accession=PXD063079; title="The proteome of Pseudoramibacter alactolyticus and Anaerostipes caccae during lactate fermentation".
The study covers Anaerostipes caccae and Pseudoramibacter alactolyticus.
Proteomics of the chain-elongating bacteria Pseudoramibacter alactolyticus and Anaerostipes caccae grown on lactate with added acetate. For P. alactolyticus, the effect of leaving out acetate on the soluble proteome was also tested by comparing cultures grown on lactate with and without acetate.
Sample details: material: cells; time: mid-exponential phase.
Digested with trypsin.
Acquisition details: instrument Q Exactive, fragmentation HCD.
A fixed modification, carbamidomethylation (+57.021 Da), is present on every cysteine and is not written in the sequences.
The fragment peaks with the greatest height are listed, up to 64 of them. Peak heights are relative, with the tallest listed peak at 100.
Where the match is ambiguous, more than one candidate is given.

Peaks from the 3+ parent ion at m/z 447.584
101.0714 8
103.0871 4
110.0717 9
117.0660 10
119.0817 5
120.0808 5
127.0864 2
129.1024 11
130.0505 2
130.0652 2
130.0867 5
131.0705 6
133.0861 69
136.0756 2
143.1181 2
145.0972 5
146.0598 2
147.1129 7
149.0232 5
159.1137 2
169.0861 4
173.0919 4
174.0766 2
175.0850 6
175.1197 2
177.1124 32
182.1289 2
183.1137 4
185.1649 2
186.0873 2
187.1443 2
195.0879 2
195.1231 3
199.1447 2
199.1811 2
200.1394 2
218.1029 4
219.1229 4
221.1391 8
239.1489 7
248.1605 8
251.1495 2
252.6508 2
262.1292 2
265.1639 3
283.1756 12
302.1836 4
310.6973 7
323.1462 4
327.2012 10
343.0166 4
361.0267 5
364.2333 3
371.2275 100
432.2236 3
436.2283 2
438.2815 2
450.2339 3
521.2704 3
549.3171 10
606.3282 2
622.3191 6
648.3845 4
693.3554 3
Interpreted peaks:
ion	m/z
y1	147.11
y2	248.16
y3	450.23
y4	521.27
y5	622.32
y6	693.36
b3	364.23
b5	549.32
b6	648.38
y1-18	129.10
y1-17	130.09
y3-18	432.22
a2	199.18
imm. Q	101.07
imm. H	110.07
Candidate: LLHGQVATAW[Oxidation]TK
P(correct): 0.40
Not ruled out: anything else (0.60)
Observed mass: 1339.730 Da